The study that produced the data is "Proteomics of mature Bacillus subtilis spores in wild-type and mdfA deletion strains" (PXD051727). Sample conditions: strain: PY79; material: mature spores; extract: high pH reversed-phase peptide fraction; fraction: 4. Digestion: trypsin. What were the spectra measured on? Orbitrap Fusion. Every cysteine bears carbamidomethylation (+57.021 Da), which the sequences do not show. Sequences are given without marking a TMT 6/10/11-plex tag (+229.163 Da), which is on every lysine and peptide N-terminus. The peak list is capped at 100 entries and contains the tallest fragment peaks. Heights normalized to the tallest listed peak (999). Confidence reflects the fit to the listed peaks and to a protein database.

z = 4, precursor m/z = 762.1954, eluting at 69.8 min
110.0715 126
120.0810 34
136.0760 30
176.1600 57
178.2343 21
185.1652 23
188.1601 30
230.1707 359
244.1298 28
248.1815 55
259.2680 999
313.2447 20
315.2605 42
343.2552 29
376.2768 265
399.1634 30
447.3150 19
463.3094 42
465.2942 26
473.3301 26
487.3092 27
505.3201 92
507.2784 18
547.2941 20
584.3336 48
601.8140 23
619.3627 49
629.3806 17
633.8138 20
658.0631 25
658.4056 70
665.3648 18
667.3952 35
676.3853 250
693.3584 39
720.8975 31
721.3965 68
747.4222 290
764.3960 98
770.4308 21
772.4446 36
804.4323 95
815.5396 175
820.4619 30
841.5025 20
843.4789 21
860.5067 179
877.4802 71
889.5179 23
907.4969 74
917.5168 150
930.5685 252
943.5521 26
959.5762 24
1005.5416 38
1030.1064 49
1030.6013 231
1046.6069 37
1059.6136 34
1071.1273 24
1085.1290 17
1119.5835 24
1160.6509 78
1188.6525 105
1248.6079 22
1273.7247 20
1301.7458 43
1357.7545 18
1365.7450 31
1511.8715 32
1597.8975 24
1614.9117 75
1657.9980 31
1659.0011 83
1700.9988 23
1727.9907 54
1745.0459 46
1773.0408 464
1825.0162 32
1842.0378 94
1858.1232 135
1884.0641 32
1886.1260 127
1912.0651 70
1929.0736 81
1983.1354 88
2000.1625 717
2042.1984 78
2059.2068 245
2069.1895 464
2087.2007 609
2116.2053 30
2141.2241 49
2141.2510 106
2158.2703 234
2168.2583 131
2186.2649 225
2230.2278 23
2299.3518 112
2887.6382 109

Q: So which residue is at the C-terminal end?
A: The residue is lysine (K).

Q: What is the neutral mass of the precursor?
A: 3044.752 Da, the result of (m/z minus 1.00728) times 4.

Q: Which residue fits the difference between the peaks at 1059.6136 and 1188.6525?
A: The distance between the peaks is 129.0389, which fits the residue mass of glutamate (E), 129.0426.

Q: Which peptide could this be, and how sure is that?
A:
  IKN(deam)DEELKNLNSVLAGNEK: 0.99

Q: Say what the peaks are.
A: 230.1707 -> intact tag; 315.2605 -> a1; 343.2552 -> b1; 376.2768 -> y1; 487.3092 -> y2-18; 505.3201 -> y2; 619.3627 -> y3; 629.3806 -> b10^3; 667.3952 -> b11^3; 676.3853 -> y4; 747.4222 -> y5; 815.5396 -> b3; 843.4789 -> y6-17; 860.5067 -> y6; 930.5685 -> b4; 959.5762 -> y7; 1046.6069 -> y8; 1059.6136 -> b5; 1085.1290 -> b13-17^2; 1160.6509 -> y9; 1188.6525 -> b6; 1273.7247 -> y10; 1301.7458 -> b7; 1659.0011 -> b8; 1745.0459 -> y12; 1773.0408 -> b9; 1858.1232 -> y13; 1886.1260 -> b10; 1983.1354 -> b11-17; 2000.1625 -> b11; 2059.2068 -> a12; 2069.1895 -> b12-18; 2087.2007 -> b12; 2116.2053 -> y15; 2158.2703 -> a13; 2168.2583 -> b13-18; 2186.2649 -> b13; 2299.3518 -> b14

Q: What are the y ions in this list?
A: y1, y2, y3, y4, y5, y6, y7, y8, y9, y10, y12, y13 and y15.

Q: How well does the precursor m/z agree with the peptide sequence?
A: With a calculated m/z of 762.1955, the error comes to -0.1 ppm.